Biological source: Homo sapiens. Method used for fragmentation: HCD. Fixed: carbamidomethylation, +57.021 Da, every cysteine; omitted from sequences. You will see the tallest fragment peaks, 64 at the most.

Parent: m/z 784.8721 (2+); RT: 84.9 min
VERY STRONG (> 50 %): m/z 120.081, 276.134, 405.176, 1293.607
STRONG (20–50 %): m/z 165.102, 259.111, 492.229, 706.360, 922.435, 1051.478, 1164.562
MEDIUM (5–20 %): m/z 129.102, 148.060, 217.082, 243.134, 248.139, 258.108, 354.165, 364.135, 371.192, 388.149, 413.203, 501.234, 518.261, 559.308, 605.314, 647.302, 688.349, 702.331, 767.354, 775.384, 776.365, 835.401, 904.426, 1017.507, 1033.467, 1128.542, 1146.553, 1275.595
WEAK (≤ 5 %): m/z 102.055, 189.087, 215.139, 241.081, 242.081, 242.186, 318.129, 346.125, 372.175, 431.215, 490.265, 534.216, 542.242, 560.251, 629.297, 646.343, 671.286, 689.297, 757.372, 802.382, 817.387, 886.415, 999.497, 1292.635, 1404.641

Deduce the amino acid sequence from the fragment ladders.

Converting the precursor at m/z 784.8721 (2+) to neutral mass gives 1567.730 Da.

y series, C-terminal end first, starting from the mass of water plus a proton (19.018):
y1 148.060: +129.042 = E
y3 364.135: +216.075 = a gap (could be D + T, or E + S, in either order)
y4 492.229: +128.094 = K
y5 605.314: +113.085 = L/I
y6 706.360: +101.046 = T
y7 835.401: +129.041 = E
y8 922.435: +87.034 = S
y9 1051.478: +129.043 = E
y10 1164.562: +113.084 = L/I
y11 1293.607: +129.045 = E
From the end of the y ladder to the whole peptide (MH+): 275.13 = a gap (could be F + Q, or K + M(+15.99), in either order)

b-ion series, N-terminus onward, starting at 1.007 (a proton):
b2 276.134: +275.127 = a gap (could be F + Q, or K + M(+15.99), in either order)
b3 405.176: +129.042 = E
b4 518.261: +113.085 = L/I
b5 647.302: +129.041 = E
b(n) 1292.635: +645.333 = an unresolved gap
(MH+ - H2O) less the final b ion: 258.09 = a gap consistent with E + E

Joining the ladders at b 1292.635 and y 364.135: 87.03 = S
Joining the ladders at b 1292.635 and y 148.060: 129.05 = E

That gives [275.127]ELESETLKSEE; these steps do not settle the rest. Mass does not tell L from I, so L stands for either.

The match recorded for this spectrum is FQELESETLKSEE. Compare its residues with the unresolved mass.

FQ weighs 275.127, for the gap of 275.127.
Its calculated mass is 1567.725 Da, and the precursor gives 1567.730.

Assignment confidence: high, 99%
Assigned peaks:
| m/z | ion |
|---|---|
| 102.055 | immonium E |
| 120.081 | immonium F |
| 148.060 | y1 |
| 189.087 | int(ES-CO) |
| 215.139 | int(TL) |
| 217.082 | int(ES) |
| 242.186 | int(LK) |
| 243.134 | int(EL) |
| 248.139 | a2 |
| 258.108 | int(QE) |
| 259.111 | b2-NH3 |
| 276.134 | b2 |
| 318.129 | int(SET) |
| 346.125 | y3-H2O |
| 354.165 | int(ELE-H2O) |
| 364.135 | y3 |
| 371.192 | int(QEL) |
| 372.175 | int(ELE) |
| 388.149 | b3-NH3 |
| 405.176 | b3 |
| 431.215 | int(SETL) |
| 490.265 | a4 |
| 492.229 | y4 |
| 501.234 | b4-NH3 |
| 518.261 | b4 |
| 605.314 | y5 |
| 629.297 | b5-H2O |
| 647.302 | b5 |
| 688.349 | y6-H2O |
| 702.331 | b12-H2O^2 |
| 706.360 | y6 |
| 817.387 | y7-H2O |
| 835.401 | y7 |
| 904.426 | y8-H2O |
| 922.435 | y8 |
| 1033.467 | y9-H2O |
| 1051.478 | y9 |
| 1146.553 | y10-H2O |
| 1164.562 | y10 |
| 1292.635 | b11 |
| 1293.607 | y11 |
| 1404.641 | b12-NH3 |